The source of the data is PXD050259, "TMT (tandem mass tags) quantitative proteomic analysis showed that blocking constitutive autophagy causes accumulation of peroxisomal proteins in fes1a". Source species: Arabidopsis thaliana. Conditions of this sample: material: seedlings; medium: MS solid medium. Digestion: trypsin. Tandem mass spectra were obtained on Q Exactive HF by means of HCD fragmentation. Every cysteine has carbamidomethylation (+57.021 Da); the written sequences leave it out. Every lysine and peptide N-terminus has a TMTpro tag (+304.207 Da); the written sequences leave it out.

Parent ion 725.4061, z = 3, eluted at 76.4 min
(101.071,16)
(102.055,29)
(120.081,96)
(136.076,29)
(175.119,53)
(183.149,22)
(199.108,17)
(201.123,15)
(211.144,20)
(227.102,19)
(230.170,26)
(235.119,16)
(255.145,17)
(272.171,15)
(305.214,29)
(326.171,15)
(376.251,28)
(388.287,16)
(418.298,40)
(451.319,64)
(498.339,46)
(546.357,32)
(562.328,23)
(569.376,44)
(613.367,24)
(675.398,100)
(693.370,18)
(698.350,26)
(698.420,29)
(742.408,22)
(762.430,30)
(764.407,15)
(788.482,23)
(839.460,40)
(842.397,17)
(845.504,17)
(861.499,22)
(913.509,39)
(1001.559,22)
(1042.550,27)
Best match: LQELGSSLESQEAPLLR 0.99
PTMs: only the fixed ones; Theoretical neutral mass: 2173.1915 Da; Precursor error: +2.3 ppm; Cleavages seen: 11 of 16; Protein match: Brefeldin A-inhibited guanine nucleotide-exchange protein 3 (BIG3, Q9LPC5); Location: 1598-1614; Order taken from the database: S6-L8, S10-Q11, P14-L16
Labelled peaks:
Imm-Q	101.071
Imm-E	102.055
y1	175.119
tag ion	305.214
b1	418.298
y4	498.339
b2	546.357
y5	569.376
b3	675.398
y6	698.420
b4	788.482
b5	845.504
y8	913.509
b7-H2O	1001.559
y9	1042.550